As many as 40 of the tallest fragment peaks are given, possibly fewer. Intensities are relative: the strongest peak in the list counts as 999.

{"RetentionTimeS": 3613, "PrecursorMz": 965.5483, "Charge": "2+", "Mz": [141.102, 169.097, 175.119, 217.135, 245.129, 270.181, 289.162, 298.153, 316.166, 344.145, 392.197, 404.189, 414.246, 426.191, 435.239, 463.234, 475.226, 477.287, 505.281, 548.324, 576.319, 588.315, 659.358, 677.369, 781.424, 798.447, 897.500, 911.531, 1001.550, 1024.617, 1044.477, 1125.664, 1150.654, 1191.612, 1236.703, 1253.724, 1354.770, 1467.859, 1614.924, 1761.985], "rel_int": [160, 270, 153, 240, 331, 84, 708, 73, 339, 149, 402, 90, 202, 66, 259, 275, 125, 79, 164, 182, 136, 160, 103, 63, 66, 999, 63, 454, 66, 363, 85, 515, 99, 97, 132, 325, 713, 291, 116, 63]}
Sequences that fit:
* APFFLTQTLLPLLADGGR (99%)
Mods: none
Elemental formula: C91H144N22O24
Precursor error: +5.0 ppm
Bond coverage: 14 of 17
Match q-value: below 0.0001
Protein match: Dehydrogenase/oxidoreductase (FRAAL0541, Q0RT85)
Location: 102-119
Peak annotations:
175.119,y1
289.162,y3
404.189,y4
475.226,y5
588.315,y6
798.447,y8
911.531,y9
1024.617,y10
1125.664,y11
1253.724,y12
1354.770,y13
1467.859,y14
1614.924,y15
1761.985,y16
169.097,b2
316.166,b3
463.234,b4
576.319,b5
677.369,b6
781.424,y8-NH3
1236.703,y12-NH3
298.153,b3-H2O
659.358,b6-H2O
1001.550,b9-H2O
141.102,a2
435.239,a4
548.324,a5
217.135,internal PF-CO
245.129,internal PF
392.197,internal PFF
505.281,internal PFFL

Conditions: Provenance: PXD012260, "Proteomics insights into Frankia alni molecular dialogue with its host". The analysed material came from Frankia alni ACN14a. The sample: strain: ACN14a. Proteins were cut into peptides with trypsin. Spectrometer: Q Exactive.